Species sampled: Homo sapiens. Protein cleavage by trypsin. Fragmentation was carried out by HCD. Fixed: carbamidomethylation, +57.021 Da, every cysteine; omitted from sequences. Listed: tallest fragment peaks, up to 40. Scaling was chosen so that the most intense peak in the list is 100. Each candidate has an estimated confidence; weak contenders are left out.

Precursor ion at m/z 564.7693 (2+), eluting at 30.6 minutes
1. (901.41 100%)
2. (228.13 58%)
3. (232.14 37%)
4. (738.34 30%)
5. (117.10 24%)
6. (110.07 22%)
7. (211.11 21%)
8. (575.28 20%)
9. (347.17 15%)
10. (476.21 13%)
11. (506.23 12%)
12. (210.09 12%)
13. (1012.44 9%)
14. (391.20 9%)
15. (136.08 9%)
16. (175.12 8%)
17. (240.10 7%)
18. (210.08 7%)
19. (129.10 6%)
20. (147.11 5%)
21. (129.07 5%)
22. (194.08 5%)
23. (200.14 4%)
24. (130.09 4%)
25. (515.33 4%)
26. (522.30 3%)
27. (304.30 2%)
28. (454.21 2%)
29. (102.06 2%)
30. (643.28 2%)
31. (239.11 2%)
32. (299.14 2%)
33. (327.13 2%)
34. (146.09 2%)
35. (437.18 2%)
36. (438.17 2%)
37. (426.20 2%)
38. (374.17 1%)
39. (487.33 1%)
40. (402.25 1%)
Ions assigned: y1 +R 175.12 | y2 +G 232.14 | y3 +N(deam) 347.17 | y4 +E 476.21 | y5 +V 575.28 | y6 +Y 738.34 | y7 +Y 901.41 | b2 +VQ 228.13 | b3 +Y 391.20 | y8-NH3 1012.44 | y8-H2O 2+ 506.23 | b2-NH3 211.11 | b3-NH3 374.17 | a2 200.14 | int(YY-CO) 299.14 | int(YY) 327.13 | int(YYV) 426.20 | immonium E 102.06 | immonium Y 136.08
Putative IDs:
* VQYYVEN(deam)GR | confident, 99%
Modified residues: deamidation on N7; Molecular formula: C50H73N13O17; Precursor mass error: -0.6 ppm; Explained intensity: 75%; From protein: FERM domain-containing protein 6 (FRMD6, Q96NE9); Organism: Homo sapiens; Stretches of unproven order: V1-Q2